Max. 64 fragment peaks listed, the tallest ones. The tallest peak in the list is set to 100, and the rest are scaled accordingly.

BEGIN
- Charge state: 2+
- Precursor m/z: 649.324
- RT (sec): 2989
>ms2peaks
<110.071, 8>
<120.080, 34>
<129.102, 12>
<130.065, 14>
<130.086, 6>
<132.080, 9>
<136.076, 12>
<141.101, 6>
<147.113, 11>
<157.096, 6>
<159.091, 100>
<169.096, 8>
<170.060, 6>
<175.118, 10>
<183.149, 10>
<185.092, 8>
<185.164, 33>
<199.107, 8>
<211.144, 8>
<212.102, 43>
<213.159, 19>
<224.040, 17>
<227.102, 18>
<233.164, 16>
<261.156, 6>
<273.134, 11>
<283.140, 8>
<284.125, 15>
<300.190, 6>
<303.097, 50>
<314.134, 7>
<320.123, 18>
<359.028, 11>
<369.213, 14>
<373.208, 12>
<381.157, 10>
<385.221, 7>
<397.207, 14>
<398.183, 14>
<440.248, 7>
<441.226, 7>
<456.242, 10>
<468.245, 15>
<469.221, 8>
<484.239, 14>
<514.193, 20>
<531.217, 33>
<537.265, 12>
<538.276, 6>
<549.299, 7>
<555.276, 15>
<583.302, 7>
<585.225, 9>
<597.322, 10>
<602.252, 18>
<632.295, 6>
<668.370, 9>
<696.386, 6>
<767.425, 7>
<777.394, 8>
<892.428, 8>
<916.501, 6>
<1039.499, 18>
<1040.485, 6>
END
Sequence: LVSPEGLAPNWD
Confidence: almost certain
PTMs: none | Chemical formula: C59H88N14O19 | Theoretical neutral mass: 1296.6350 Da | Share of listed intensity explained: 39% | Backbone bonds with an ion: 6 of 11 | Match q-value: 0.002
Peaks accounted for: 320.123 (y2), 531.217 (y4), 602.252 (y5), 213.159 (b2), 300.190 (b3), 583.302 (b6), 696.386 (b7), 767.425 (b8), 514.193 (y4-NH3), 585.225 (y5-NH3), 185.164 (a2), 283.140 (internal APN), 284.125 (internal PEG), 314.134 (internal SPE), 397.207 (internal PEGL), 398.183 (internal PNW), 468.245 (internal PEGLA), 159.091 (immonium W)

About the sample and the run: The peptides result from digestion with trypsin. Mass spectrometer used: Q Exactive HF.